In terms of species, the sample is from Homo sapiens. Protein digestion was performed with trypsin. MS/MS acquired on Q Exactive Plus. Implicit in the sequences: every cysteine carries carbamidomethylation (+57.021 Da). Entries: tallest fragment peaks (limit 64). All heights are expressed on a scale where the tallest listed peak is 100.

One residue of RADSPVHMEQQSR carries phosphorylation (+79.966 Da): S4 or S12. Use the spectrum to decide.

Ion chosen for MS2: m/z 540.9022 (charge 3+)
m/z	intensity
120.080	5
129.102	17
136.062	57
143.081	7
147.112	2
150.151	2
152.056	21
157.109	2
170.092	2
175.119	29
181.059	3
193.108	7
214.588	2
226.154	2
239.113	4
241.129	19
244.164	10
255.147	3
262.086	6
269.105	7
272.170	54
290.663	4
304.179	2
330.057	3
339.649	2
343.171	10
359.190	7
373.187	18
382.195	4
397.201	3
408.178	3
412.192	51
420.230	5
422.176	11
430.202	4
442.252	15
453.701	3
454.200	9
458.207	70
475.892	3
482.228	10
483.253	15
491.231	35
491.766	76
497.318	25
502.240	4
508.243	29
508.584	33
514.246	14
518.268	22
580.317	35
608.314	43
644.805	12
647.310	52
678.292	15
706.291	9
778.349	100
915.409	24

The location is S4: RADS[Phospho]PVHMEQQSR. Looking at y7 2+ at 458.207, y5 at 647.310 and y6 at 778.349, the match is with S4, not with S12.

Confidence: firm
Fragment ions: y1-H2O = 157.11, y1 = 175.12, int(HM) = 269.11, b3 = 343.17, b4-H3PO4 = 412.19, b7 2+ = 422.18, y7 2+ = 458.21, prec-H3PO4 3+ = 508.24, y4 = 518.27, b6-H3PO4 = 608.31, y5 = 647.31, a6 = 678.29, b6 = 706.29, y6 = 778.35, y7 = 915.41